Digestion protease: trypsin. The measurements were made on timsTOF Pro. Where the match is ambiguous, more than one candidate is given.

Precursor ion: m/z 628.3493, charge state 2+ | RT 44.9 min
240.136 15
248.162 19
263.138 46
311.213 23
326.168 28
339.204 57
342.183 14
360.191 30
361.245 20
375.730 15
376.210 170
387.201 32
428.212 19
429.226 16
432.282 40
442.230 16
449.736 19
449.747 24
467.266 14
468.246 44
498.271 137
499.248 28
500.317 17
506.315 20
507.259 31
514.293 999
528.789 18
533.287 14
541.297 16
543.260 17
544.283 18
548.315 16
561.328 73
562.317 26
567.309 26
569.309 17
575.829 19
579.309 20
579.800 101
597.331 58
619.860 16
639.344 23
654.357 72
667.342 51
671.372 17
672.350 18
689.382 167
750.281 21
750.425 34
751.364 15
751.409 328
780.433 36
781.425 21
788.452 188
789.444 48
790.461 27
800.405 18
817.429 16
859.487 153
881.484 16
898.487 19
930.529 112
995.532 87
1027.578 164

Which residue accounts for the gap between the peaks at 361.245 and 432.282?
Difference 71.037, in line with alanine (A) (residue mass 71.037).

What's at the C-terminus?
Lysine (K).

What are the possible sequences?
DLPAAVQEAITK
P(correct): 0.99

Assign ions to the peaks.
240.136: internal PAA; 248.162: y2; 326.168: b3; 339.204: internal PAAV; 361.245: y3; 428.212: internal AVQE; 432.282: y4; 442.230: internal QEAI; 468.246: b5; 514.293: y10^2; 561.328: y5; 562.317: y11-NH3^2; 567.309: b6; 671.372: y6-H2O; 672.350: y6-NH3; 689.382: y6; 788.452: y7; 859.487: y8; 930.529: y9; 1027.578: y10

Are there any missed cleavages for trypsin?
None were missed.